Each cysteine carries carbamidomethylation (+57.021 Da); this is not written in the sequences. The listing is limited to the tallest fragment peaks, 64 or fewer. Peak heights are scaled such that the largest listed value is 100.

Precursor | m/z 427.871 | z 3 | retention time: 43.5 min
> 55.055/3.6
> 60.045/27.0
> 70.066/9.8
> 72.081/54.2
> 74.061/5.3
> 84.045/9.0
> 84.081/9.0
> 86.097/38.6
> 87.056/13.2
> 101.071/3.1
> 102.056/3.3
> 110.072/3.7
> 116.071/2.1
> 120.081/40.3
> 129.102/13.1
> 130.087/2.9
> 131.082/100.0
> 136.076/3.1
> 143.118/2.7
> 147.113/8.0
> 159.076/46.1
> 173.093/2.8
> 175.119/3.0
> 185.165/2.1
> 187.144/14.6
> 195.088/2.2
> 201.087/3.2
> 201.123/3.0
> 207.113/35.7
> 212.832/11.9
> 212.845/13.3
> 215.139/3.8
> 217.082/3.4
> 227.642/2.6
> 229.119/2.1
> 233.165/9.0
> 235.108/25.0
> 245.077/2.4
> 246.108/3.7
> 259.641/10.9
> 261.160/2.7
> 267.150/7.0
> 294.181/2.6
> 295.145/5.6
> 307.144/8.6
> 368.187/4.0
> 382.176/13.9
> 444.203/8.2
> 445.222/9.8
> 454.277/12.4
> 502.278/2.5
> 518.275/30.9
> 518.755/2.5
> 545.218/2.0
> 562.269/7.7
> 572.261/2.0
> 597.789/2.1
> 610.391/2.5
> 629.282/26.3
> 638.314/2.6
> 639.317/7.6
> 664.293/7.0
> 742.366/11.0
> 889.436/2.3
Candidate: SASFFIGQHCK, probability 99%
Modifications: only the fixed ones
Cleavages seen: 10 of 10
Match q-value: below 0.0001
Observed mass: 1280.591 Da
Residues the ladder does not order: none
Identified fragments:
> 55.055/3.6 [unknown]
> 60.045/27.0 [a1]
> 70.066/9.8 [unknown]
> 72.081/54.2 [unknown]
> 74.061/5.3 [y1²⁺]
> 84.045/9.0 [immonium Q-NH3]
> 84.081/9.0 [immonium K-NH3]
> 86.097/38.6 [immonium L/I]
> 87.056/13.2 [unknown]
> 101.071/3.1 [immonium Q]
> 102.056/3.3 [unknown]
> 110.072/3.7 [immonium H]
> 116.071/2.1 [unknown]
> 120.081/40.3 [immonium F]
> 129.102/13.1 [y1-H2O]
> 130.087/2.9 [y1-NH3]
> 131.082/100.0 [a2]
> 136.076/3.1 [unknown]
> 143.118/2.7 [unknown]
> 147.113/8.0 [y1]
> 159.076/46.1 [b2]
> 173.093/2.8 [unknown]
> 175.119/3.0 [unknown]
> 185.165/2.1 [unknown]
> 187.144/14.6 [unknown]
> 195.088/2.2 [unknown]
> 201.087/3.2 [unknown]
> 201.123/3.0 [unknown]
> 207.113/35.7 [SF-CO internal]
> 212.832/11.9 [unknown]
> 212.845/13.3 [unknown]
> 215.139/3.8 [unknown]
> 217.082/3.4 [unknown]
> 227.642/2.6 [unknown]
> 229.119/2.1 [unknown]
> 233.165/9.0 [FI-CO internal]
> 235.108/25.0 [SF internal]
> 245.077/2.4 [unknown]
> 246.108/3.7 [b3]
> 259.641/10.9 [unknown]
> 261.160/2.7 [FI internal]
> 267.150/7.0 [FF-CO internal]
> 294.181/2.6 [unknown]
> 295.145/5.6 [FF internal]
> 307.144/8.6 [y2]
> 368.187/4.0 [unknown]
> 382.176/13.9 [SFF internal]
> 444.203/8.2 [y3]
> 445.222/9.8 [y7²⁺]
> 454.277/12.4 [unknown]
> 502.278/2.5 [unknown]
> 518.275/30.9 [unknown]
> 518.755/2.5 [y8²⁺]
> 545.218/2.0 [unknown]
> 562.269/7.7 [y9²⁺]
> 572.261/2.0 [y4]
> 597.789/2.1 [y10²⁺]
> 610.391/2.5 [unknown]
> 629.282/26.3 [y5]
> 638.314/2.6 [unknown]
> 639.317/7.6 [unknown]
> 664.293/7.0 [unknown]
> 742.366/11.0 [y6]
> 889.436/2.3 [y7]

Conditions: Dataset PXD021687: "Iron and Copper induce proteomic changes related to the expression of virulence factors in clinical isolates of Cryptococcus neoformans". The sample was obtained from Cryptococcus neoformans VNI. Recorded for this sample: strain: clinical isolate 2807 (VNI); material: cytoplasmic protein extract of yeast cells; medium: minimal medium. Protein digestion was performed with trypsin. Data were collected on Q Exactive HF.